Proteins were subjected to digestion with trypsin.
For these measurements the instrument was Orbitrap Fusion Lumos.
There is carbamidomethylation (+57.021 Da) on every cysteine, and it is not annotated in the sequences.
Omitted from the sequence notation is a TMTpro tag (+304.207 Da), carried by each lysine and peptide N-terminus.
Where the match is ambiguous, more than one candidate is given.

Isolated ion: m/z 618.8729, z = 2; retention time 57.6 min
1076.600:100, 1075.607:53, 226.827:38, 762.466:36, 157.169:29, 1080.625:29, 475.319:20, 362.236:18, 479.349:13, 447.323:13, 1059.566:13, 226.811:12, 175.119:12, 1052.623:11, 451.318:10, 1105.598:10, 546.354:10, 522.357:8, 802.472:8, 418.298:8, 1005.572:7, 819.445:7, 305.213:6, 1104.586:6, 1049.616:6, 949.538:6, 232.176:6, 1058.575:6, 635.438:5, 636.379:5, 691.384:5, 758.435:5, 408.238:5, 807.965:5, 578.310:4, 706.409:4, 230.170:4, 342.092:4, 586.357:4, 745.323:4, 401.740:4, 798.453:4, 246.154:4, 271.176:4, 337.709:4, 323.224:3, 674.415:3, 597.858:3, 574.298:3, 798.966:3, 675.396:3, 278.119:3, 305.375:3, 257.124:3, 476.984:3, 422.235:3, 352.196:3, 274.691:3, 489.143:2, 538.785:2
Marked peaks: 175.119 y1; 691.384 y5; 819.445 y6; 418.298 b1; 546.354 b2; 674.415 b3; 802.472 b4; 949.538 b5; 271.176 y2-17; 305.213 cleaved tag
Suggested sequence: LQQQFIR, probability 0.90
Modified residues: only the fixed ones | Calculated mass: 1235.7311 Da | Mass error: +0.1 ppm | Share of listed intensity explained: 11% | Bonds covered: 6 of 6 | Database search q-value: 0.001 | Precursor neutral mass: 1235.731 Da | Stretches of unproven order: none